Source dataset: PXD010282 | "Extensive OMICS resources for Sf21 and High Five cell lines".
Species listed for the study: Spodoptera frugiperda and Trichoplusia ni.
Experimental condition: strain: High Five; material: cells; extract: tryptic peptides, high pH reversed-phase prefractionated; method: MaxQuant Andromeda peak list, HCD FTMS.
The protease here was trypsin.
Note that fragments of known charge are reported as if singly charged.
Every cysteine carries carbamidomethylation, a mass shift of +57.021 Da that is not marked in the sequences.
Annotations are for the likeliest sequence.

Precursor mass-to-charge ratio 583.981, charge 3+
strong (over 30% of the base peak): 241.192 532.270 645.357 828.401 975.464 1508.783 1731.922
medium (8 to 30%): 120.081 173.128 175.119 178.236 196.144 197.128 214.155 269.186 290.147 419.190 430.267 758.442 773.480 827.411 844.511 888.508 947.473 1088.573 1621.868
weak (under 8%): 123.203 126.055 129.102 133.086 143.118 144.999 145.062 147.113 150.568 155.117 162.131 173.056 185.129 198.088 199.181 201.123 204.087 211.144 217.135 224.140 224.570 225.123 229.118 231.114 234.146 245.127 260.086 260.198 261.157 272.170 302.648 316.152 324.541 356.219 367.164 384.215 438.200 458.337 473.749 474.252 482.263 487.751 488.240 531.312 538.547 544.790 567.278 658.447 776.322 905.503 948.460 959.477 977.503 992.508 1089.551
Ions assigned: y1 +R 175.119; y2 +D 290.147; y3 +E 419.190; y4 +L 532.270; y5 +L 645.357; y6 +L 758.442; y7 +F 905.503; y12 1508.783; y13 +L 1621.868; b8 992.508; b2-H2O 224.140; b2-NH3 225.123; b7-H2O 827.411; b7-NH3 828.401; b8-NH3 975.464; b8-H2O^2+ 487.751; b8-NH3^2+ 488.240; a2 214.155; internal-LA 185.129; internal-LLE 356.219; imm. F 120.081
Best candidate: QLADRFNFLLLEDR (confidence 0.75) or QLADRFNFLILEDR (confidence 0.25)
Leucine and isoleucine cannot be told apart here.
Neutral mass: 1748.921 Da